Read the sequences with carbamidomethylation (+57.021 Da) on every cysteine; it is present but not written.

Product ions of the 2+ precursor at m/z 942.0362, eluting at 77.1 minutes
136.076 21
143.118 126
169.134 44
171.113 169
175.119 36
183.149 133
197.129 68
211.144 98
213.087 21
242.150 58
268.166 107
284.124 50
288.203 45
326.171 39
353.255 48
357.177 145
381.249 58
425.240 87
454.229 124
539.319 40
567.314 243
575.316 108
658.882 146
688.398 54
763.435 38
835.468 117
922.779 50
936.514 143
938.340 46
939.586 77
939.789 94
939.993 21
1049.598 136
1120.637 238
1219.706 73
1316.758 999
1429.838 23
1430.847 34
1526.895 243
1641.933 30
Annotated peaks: {"1316.76": "y12", "567.31": "b6", "1526.90": "y14", "1120.64": "y10", "171.11": "b2", "658.88": "y12++", "357.18": "b4", "936.51": "y8", "1049.60": "y9", "183.15": "internal PL-CO", "143.12": "a2", "454.23": "b5", "835.47": "y7", "575.32": "y5", "268.17": "internal PVA", "211.14": "internal PL", "1219.71": "y11", "197.13": "internal PV", "242.15": "b3", "381.25": "internal LPVA", "688.40": "y6", "284.12": "internal ADP", "288.20": "y2", "169.13": "internal PV-CO", "539.32": "a6", "326.17": "internal DPL", "763.44": "b8", "175.12": "y1", "1430.85": "y13 M+1", "1641.93": "y15", "1429.84": "y13", "213.09": "internal DP"}
Proposed sequence: GLADPLPVALTFLGTELR - secure, 99%
Modified residues: none; Molecular formula: C87H143N21O25; Theoretical neutral mass: 1882.0564 Da; Explained intensity: 90%; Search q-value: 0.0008; Organism: Synechocystis sp.; Observed mass: 1882.058 Da; Cleavage: one end was not made by the enzyme; Order not fixed by the main ion series: G1-L2, G14-E16

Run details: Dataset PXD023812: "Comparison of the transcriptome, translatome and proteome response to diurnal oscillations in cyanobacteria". Species: Synechocystis sp. PCC 6803 substr. GT-I. Sample details: strain: PCC 6803 substrain GT-I; material: cells; medium: BG-11; setting: turbidostat photobioreactor, artificial day-night light regime, 7% CO2. The sample was digested using trypsin. Fragmentation was carried out by HCD, with Q Exactive HF as the instrument.